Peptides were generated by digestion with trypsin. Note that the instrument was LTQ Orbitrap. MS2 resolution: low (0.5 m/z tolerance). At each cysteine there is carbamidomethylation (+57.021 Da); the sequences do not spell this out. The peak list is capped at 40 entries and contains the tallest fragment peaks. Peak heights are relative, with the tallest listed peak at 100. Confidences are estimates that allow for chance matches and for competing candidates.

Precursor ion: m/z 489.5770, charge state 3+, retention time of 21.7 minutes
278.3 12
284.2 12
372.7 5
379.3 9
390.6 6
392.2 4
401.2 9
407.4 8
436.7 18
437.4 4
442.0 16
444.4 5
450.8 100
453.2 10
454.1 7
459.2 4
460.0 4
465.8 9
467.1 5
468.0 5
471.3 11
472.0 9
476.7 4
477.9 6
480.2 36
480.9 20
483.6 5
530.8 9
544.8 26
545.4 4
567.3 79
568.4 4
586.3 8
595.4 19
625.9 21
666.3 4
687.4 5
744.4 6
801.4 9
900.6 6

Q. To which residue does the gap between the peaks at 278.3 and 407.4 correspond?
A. Delta = 129.1; match: glutamate (E) (residue mass 129.0).

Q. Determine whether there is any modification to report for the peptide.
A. The answer is yes: a heavy SILAC label on R3 and a heavy SILAC label on R14.

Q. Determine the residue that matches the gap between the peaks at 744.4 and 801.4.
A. The gap is 57.0, which matches glycine (G), residue mass 57.0.

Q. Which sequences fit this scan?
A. SER(+6)PGPGGGVCEPR(+6)
Probability correct: 99%

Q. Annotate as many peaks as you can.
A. 278.3 [y2+]; 284.2 [y4++]; 372.7 [b8++]; 379.3 [b3+]; 392.2 [b9-H2O++]; 401.2 [b9++]; 407.4 [y3+]; 442.0 [b10-H2O++]; 450.8 [b10++]; 530.8 [b11++]; 544.8 [y11++]; 567.3 [y4+]; 568.4 [y4+ M+1]; 586.3 [b12-H2O++]; 595.4 [b12++]; 625.9 [y12++]; 666.3 [y5+]; 687.4 [b7+]; 744.4 [b8+]; 801.4 [b9+]; 900.6 [b10+]